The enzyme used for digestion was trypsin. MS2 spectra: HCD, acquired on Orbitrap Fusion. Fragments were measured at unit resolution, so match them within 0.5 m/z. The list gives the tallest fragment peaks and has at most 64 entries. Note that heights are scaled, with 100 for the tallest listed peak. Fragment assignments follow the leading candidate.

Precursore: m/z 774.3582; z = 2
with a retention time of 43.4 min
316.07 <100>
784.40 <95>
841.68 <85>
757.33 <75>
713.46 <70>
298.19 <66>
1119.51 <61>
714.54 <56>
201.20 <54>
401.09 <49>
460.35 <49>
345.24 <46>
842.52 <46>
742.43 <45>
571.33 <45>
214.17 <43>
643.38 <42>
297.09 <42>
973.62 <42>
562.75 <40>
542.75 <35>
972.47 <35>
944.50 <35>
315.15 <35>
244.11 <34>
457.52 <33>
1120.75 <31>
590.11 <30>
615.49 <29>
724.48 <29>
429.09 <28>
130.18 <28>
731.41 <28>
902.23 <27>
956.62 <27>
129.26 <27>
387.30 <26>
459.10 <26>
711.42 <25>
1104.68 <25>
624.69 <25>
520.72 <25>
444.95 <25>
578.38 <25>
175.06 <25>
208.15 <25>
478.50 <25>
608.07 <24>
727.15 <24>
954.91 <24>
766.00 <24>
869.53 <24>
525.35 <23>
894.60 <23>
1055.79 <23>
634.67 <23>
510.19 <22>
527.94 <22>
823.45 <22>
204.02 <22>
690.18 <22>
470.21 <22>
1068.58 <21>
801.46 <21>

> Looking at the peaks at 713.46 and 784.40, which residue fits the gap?
A gap of 70.94 fits alanine (A), residue mass 71.04.

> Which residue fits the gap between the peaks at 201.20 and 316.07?
Gap 114.87: aspartate (D), residue mass 115.03.

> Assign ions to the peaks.
y2+ +PK at 244.11, y3+ +T at 345.24, y7+ at 713.46, y8+ +A at 784.40, y10+ +MG at 972.47, y11+ +M[+15.9949] at 1119.51, b2+ +AE at 201.20, b3+ +D at 316.07, b4+ +L at 429.09, y1-NH3+ at 130.18, y9-H2O+ at 823.45, b3-H2O+ at 298.19

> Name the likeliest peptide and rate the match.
{"AEDLM[+15.9949]MGAPAEATPK": "highly likely, 90%", "AEDLMM[+15.9949]GAPAEATPK": "less likely, 10%"}
The peaks do not settle the modification site.

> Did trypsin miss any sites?
Zero missed sites.